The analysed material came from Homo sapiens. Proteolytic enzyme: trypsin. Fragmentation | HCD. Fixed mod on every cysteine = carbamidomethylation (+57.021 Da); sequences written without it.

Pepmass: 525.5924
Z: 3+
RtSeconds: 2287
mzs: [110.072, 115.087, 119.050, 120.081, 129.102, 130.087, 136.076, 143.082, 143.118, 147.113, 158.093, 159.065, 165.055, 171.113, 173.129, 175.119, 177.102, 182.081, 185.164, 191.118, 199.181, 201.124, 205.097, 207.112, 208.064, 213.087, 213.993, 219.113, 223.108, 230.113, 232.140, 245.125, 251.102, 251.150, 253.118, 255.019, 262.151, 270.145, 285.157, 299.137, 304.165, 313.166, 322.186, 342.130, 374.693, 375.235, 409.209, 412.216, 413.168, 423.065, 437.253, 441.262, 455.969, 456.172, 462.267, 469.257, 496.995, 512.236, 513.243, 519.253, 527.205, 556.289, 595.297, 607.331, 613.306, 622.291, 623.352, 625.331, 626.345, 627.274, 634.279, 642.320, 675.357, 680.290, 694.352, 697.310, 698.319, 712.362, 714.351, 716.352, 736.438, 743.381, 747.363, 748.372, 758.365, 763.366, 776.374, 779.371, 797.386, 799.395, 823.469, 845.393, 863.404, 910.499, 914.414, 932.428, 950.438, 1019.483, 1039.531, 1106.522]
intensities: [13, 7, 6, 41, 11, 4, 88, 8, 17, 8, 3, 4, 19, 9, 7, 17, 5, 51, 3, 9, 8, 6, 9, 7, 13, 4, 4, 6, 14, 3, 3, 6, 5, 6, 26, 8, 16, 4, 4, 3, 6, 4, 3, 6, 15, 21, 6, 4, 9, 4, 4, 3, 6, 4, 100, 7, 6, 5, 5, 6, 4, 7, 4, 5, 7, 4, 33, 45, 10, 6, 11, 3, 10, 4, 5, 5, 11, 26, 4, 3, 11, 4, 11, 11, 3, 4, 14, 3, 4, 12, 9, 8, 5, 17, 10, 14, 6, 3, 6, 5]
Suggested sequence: FALHSGYSSYSLSR
Confidence: 0.99
Formula: C71H103N19O22
Intensity explained: 51%
Protein: Low-density lipoprotein receptor-related protein 11 (LRP11, Q86VZ4)
Neutral mass: 1573.755 Da
Residues the ladder does not order: none
Fragment annotation: 462.267 y4, 136.076 imm(Y), 625.331 y5, 120.081 imm(F), 712.362 y6, 375.235 y3, 175.119 y1, 262.151 y2, 776.374 b7, 223.108 int(YS-CO), 932.428 b9-H2O, 110.072 imm(H), 799.395 y7, 191.118 a2, 845.393 b8-H2O, 556.289 b5, 173.129 int(SL-CO), 469.257 b4, 613.306 b6, 950.438 b9, 245.125 y2-NH3, 304.165 y5-H2O++, 251.150 int(LH), 219.113 b2, 201.124 int(SL), 863.404 b8, 694.352 y6-H2O, 251.102 int(YS), 1106.522 y10, 622.291 y11++, 595.297 b6-H2O, 714.351 y13++, 313.166 y5++, 322.186 int(ALH), 441.262 a4, 158.093 y1-NH3, 1019.483 y9, 758.365 b7-H2O